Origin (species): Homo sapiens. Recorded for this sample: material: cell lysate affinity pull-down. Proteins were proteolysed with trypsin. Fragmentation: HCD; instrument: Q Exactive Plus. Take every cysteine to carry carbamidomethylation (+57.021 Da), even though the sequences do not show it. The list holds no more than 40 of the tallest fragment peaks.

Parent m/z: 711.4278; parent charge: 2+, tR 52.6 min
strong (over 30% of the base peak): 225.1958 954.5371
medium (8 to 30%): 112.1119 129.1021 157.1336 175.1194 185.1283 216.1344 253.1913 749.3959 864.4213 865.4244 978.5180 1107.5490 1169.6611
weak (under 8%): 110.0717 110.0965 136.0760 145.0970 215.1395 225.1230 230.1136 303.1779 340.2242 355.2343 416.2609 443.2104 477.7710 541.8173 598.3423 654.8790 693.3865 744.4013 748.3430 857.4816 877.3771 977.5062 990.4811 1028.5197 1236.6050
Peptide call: [Delta:H(2)C(2)]-ILSKPIEVQVGGR 60%
Precursor neutral mass: 1420.841 Da
Peak assignments: y1 at 175.12; y7 at 744.40; y8 at 857.48; y9 at 954.54; y9 2+ at 477.77; y10 2+ at 541.82; y11 at 1169.66; b2 at 253.19; b3 at 340.22; a1 at 112.11; a2 at 225.20; internal-SK at 216.13